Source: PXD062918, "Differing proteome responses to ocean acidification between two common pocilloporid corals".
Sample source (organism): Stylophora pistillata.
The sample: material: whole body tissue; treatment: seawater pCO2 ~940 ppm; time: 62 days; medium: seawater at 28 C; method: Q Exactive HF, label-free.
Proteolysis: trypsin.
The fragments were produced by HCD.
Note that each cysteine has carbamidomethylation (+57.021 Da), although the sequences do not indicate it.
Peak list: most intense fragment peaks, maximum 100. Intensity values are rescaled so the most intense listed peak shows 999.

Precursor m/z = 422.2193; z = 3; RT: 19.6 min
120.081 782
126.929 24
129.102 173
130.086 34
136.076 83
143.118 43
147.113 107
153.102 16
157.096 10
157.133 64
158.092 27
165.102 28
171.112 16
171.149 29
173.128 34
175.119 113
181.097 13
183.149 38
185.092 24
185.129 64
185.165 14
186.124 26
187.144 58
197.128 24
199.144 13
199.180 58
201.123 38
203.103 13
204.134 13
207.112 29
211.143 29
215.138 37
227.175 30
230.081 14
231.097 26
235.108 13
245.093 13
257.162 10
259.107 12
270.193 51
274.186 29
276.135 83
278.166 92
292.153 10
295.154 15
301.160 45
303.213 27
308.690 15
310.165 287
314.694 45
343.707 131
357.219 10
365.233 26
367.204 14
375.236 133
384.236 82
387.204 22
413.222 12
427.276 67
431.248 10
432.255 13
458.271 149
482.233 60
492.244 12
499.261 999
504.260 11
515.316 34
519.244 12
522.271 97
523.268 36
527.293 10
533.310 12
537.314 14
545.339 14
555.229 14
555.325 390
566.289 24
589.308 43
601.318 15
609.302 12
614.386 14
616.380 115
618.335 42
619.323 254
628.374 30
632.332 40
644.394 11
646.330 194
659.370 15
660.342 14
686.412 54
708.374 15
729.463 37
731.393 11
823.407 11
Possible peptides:
1) RLNDFPM[+15.9949]TVR	secure
PTMs: oxidation on M7
Precursor error: -2.6 ppm
Intensity explained: 64%
Cleavages seen: 8 of 9
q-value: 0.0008
From protein: Cytochrome c oxidase subunit 5A, mitochondrial (COX5A, A0A2B4RZU5)
Taxon: Stylophora pistillata
Neutral mass: 1263.636 Da
Order not fixed by the main ion series: R1-L2
Assigned peaks: immonium F 120.08, y1-NH3+ 158.09, int TV-CO 173.13, y1+ 175.12, int TV 201.12, int PM[+15.9949] 245.09, y2-NH3+ 257.16, b2+ 270.19, y2+ 274.19, y5-CH4SO++ 278.17, y5-H2O++ 301.16, y5++ 310.17, b3-NH3+ 367.20, y3+ 375.24, b3+ 384.24, y4-CH4SO+ 458.27, b4-NH3+ 482.23, b4+ 499.26, y4-H2O+ 504.26, y4+ 522.27, y5-CH4SO+ 555.33, y5-H2O+ 601.32, a5+ 618.34, y5+ 619.32, b5+ 646.33